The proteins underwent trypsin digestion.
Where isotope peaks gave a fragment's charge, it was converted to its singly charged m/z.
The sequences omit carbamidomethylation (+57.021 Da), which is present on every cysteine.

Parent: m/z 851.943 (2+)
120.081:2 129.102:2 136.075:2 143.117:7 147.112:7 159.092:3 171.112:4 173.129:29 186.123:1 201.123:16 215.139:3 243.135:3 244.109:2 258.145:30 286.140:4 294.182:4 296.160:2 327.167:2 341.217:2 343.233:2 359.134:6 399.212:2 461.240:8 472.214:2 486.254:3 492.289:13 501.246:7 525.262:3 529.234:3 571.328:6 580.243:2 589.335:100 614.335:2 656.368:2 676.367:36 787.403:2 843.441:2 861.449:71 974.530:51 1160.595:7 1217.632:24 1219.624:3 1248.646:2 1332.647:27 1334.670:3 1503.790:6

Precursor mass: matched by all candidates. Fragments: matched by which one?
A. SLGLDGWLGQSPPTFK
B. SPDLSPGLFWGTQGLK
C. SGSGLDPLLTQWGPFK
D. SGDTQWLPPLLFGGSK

A; SLGLDGWLGQSPPTFK. Matched fragment ions of the b and y series: 13 for A, 1 for B, 2 for C and 1 for D.

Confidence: 0.99
Peak identities: F immonium 120.081 | y1-H2O 129.102 | LG-CO internal 143.117 | y1 147.112 | W immonium 159.092 | LG internal 171.112 | a2 173.129 | b2 201.123 | GW internal 244.109 | b3 258.145 | GLD internal 286.140 | y2 294.182 | PPT internal 296.160 | DGW internal 359.134 | b5 486.254 | y4 492.289 | b6-H2O 525.262 | y5-H2O 571.328 | y5 589.335 | y6 676.367 | y7-NH3 787.403 | precursor-NH3^2 843.441 | y8 861.449 | y9 974.530 | y10 1160.595 | y11 1217.632 | y12 1332.647